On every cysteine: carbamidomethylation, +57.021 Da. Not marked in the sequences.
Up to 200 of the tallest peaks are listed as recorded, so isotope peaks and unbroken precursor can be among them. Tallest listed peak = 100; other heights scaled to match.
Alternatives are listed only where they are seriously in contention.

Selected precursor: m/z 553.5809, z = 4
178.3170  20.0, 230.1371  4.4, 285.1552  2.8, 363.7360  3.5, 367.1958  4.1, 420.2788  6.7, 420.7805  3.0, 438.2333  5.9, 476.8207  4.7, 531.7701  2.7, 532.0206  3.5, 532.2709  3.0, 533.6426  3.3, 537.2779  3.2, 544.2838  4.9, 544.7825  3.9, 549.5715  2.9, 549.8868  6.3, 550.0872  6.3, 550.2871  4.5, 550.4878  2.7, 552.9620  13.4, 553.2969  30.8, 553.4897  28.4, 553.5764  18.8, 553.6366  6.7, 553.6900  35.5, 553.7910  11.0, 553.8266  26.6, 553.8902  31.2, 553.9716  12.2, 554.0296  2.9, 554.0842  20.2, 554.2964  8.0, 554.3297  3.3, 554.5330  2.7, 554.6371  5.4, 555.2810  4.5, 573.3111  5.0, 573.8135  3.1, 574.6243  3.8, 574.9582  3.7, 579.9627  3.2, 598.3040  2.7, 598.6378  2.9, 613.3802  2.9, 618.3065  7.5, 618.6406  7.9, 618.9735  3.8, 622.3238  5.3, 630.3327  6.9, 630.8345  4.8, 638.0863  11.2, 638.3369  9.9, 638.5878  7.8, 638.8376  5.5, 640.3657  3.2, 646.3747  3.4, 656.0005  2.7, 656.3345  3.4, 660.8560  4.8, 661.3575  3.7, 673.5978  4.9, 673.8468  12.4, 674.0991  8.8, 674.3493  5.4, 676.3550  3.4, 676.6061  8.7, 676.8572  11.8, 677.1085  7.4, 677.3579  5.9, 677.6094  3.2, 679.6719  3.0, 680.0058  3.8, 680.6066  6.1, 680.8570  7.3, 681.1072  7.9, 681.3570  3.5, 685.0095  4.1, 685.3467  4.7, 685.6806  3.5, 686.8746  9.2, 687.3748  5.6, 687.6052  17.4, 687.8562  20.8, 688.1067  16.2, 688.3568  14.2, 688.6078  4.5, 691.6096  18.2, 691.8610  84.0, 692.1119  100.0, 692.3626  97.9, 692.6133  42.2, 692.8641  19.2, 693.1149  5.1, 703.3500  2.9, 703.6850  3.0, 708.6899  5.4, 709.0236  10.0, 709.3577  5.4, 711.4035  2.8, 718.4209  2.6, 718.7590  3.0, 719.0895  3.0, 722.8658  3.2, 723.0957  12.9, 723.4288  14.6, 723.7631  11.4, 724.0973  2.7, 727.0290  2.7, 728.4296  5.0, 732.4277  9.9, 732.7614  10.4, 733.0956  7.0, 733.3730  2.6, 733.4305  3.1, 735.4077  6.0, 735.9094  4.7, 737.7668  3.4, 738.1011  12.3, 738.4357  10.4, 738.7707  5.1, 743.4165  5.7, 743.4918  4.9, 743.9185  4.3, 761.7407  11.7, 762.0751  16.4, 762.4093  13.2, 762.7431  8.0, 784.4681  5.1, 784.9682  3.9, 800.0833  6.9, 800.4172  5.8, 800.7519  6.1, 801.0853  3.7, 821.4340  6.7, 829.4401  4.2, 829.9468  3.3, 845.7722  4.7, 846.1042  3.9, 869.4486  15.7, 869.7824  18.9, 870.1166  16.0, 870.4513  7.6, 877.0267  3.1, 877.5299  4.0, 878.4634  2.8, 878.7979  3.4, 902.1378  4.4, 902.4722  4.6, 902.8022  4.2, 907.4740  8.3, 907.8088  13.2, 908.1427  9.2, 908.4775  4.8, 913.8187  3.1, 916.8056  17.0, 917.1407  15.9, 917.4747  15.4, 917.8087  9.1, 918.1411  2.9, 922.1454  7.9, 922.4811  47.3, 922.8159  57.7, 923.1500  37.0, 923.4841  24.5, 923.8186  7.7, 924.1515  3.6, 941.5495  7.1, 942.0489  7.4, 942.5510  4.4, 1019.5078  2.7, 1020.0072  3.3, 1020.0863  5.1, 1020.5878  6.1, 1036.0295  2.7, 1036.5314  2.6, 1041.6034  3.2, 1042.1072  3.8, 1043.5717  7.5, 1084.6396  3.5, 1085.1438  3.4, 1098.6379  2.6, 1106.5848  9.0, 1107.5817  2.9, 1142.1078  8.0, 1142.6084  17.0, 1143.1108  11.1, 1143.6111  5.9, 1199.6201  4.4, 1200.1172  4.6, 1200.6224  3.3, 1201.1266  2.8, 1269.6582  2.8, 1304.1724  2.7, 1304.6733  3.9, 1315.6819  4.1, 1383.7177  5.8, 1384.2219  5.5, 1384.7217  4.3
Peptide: RFPVIILINGIEGAGKGETVK [fairly confident]
Mass error: +7.1 ppm; Matched intensity: 9%; Bond coverage: 10 of 20; Observed mass: 2210.294 Da
Peak labels: 363.74 (b6^2+), 420.28 (b7^2+), 420.78 (b7^2+ isotope), 476.82 (b8^2+), 533.64 (y16^3+), 553.58 (parent^4+), 573.31 (y12^2+), 573.81 (y12^2+ isotope), 613.38 (b5), 622.32 (z13^2+), 630.33 (y13^2+), 630.83 (y13^2+ isotope), 646.37 (z6+H), 686.87 (y14^2+), 687.37 (y14^2+ isotope), 737.77 (parent^3+), 743.42 (y15^2+), 743.49 (c6), 743.92 (y15^2+ isotope), 784.47 (c15^2+), 784.97 (c15^2+ isotope), 829.44 (y9-NH3), 877.03 (c17^2+), 877.53 (c17^2+ isotope), 941.55 (c18^2+), 942.05 (c18^2+ isotope), 942.55 (c18^2+ 2nd isotope), 1020.09 (z20^2+), 1020.59 (z20^2+ isotope), 1041.60 (c20^2+), 1042.11 (c20^2+ isotope)

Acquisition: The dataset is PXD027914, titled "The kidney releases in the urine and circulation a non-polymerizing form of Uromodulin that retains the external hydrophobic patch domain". Sample details: organism: Homo sapiens; method: Orbitrap Fusion Lumos, trypsin digest, EThcD. The protease here was trypsin. Acquired with EThcD fragmentation.